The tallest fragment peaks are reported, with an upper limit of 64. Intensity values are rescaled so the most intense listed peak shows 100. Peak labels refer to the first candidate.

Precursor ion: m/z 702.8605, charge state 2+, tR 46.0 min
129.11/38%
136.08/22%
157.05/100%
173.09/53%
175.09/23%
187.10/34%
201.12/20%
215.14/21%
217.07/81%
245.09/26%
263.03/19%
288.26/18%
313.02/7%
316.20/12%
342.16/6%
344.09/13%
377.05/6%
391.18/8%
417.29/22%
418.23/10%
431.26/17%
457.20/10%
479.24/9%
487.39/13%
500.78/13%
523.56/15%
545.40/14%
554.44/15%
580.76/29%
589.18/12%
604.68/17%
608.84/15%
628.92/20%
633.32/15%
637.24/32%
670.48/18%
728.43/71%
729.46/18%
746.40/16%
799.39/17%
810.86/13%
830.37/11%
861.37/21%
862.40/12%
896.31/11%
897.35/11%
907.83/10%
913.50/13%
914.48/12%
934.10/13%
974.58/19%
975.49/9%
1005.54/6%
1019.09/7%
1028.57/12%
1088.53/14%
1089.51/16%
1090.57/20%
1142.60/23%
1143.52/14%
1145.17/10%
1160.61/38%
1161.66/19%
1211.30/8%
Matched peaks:
  129.11 y1-H2O+
  217.07 a2+
  245.09 b2+
  288.26 a3+
  316.20 b3+
  431.26 b4+
  545.40 y9++
  580.76 y10++
  637.24 y11++
  746.40 y6+
  861.37 y7+
  862.40 y7+ isotope
  974.58 y8+
  975.49 y8+ isotope
  1089.51 y9+
  1142.60 y10-H2O+
  1143.52 y10-H2O+ isotope
  1160.61 y10+
  1161.66 y10+ isotope
ID: MLADLDDLNRTK 0.99
Chemical formula: C58H101N17O21S
Calculated mass: 1403.7079 Da
Precursor error: -1.0 ppm
Bonds covered: 6 of 11
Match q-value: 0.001
Protein match: FYVE and coiled-coil domain-containing protein 1 (Fyco1, Q8VDC1)
Measured neutral mass: 1403.706 Da
Order not fixed by the main ion series: D7-K12

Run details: Organism: Mus musculus. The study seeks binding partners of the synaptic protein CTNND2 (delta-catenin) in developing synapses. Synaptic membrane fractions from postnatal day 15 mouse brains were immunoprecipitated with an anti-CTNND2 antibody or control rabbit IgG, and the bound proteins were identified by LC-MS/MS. Experimental condition: strain: Swiss; material: brain synaptic membrane fraction; time: postnatal day 15. Digestion was done with trypsin. Instrument: Orbitrap Fusion (fragmentation by HCD). Fragment masses are of low resolution, good to about 0.5 m/z.